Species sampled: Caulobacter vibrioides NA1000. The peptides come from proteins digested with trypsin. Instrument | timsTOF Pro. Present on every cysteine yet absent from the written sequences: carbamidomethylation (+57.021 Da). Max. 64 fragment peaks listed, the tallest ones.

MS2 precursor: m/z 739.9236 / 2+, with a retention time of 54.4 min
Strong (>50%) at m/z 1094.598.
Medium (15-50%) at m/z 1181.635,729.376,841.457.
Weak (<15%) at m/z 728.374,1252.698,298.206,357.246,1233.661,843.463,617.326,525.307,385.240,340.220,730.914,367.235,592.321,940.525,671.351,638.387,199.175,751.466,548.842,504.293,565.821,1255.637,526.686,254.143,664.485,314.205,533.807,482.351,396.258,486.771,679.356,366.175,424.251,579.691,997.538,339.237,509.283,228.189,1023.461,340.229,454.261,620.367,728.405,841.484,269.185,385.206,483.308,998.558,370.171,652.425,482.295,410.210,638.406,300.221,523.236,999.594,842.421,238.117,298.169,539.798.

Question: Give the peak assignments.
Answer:
ion	m/z
y5	671.351
y6 +G	728.374
y7 +L	841.457
y8 +V	940.525
y9 +G	997.538
y10 +P	1094.598
y11 +S	1181.635
b4	385.240
b5 +P	482.295
b7 +GV	638.387
b8 +L	751.466
b4-H2O	367.235
precursor-H2O^2+	730.914
internal-YVF	410.210

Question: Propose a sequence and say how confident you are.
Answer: LIASPGVLGYVFSR - firm

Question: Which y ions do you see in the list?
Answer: y5, y6, y7, y8, y9, y10 and y11.